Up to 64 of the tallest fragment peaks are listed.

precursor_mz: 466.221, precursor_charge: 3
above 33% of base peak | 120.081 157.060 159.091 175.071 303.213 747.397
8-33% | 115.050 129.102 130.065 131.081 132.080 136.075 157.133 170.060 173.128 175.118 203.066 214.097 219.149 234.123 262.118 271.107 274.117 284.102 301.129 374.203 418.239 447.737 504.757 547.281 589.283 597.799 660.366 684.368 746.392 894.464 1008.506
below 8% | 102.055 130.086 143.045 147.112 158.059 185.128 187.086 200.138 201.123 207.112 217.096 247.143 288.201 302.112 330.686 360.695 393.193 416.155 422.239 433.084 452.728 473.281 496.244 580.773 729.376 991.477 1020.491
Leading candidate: SDWNFSLEDKR
Estimated confidence: 99%
Lower-ranked matches: none in contention
Mods: none; Intensity explained: 63%; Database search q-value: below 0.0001; Measured neutral mass: 1395.641 Da; Residues the ladder does not order: S1-D2
Peak identities: y1 175.118 | y2 303.213 | y3 418.239 | y4 547.281 | y5 660.366 | y5^2+ 330.686 | y6 747.397 | y6^2+ 374.203 | y7 894.464 | y7^2+ 447.737 | y8 1008.506 | y8^2+ 504.757 | y9^2+ 597.799 | b2 203.066 | y8-NH3 991.477 | y8-NH3^2+ 496.244 | y9-NH3^2+ 589.283 | a2 175.071 | int. SL-CO 173.128 | int. SL 201.123 | int. NF-CO 234.123 | int. NF 262.118 | int. DW-CO 274.117 | int. WN 301.129 | int. DW 302.112 | int. DWN 416.155 | E immonium 102.055 | F immonium 120.081 | W immonium 159.091

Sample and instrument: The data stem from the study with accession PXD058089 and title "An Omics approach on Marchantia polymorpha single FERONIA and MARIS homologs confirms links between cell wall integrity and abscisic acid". Source organism: Marchantia polymorpha. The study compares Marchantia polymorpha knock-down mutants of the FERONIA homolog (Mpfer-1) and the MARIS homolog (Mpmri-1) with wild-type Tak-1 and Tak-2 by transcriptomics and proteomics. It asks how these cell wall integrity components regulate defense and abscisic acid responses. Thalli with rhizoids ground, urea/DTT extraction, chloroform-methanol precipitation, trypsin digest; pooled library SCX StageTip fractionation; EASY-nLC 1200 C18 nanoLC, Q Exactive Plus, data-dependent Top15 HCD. Sample details: run type: fraction series; material: thallus with rhizoids; pooled conditions: Tak-1, Tak-2, Mpfer-1, Mpmri-1; extract: strong cation exchange fractionation; fraction: SCX fraction 8. Protease for the digest: trypsin. Peptides were fragmented with HCD and the spectra were recorded on Q Exactive Plus.